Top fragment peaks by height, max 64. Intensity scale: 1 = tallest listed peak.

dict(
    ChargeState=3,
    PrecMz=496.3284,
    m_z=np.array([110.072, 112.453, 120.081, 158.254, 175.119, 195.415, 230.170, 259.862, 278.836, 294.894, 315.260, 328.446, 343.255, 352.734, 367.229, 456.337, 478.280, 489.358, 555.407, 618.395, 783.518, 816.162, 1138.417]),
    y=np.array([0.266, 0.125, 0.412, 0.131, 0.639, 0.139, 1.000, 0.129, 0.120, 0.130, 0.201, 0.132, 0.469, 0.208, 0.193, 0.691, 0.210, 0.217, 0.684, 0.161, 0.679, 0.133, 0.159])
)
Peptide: (tmt)-LLVLDATK(tmt)R
Est. probability: 98%
Competing matches: none close
Mods: a TMT 6/10/11-plex tag on the N-terminus and a TMT 6/10/11-plex tag on K8
Molecular formula: C62[13C]8H125N15[15N]2O17
Error: -1.0 ppm
Matched intensity: 63%
Backbone bonds with an ion: 5 of 8
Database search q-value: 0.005
Peak identities:
y1	175.12
intact tag	230.17
a1	315.26
b1	343.26
y4^2	352.73
b2	456.34
b3	555.41
b5	783.52

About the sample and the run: The sample derives from Homo sapiens. The sample: material: lysate mix of HEK293, K-562, HepG2 cells and placenta; method: kinobeads pull-down, TMT labelled. enzyme=trypsin.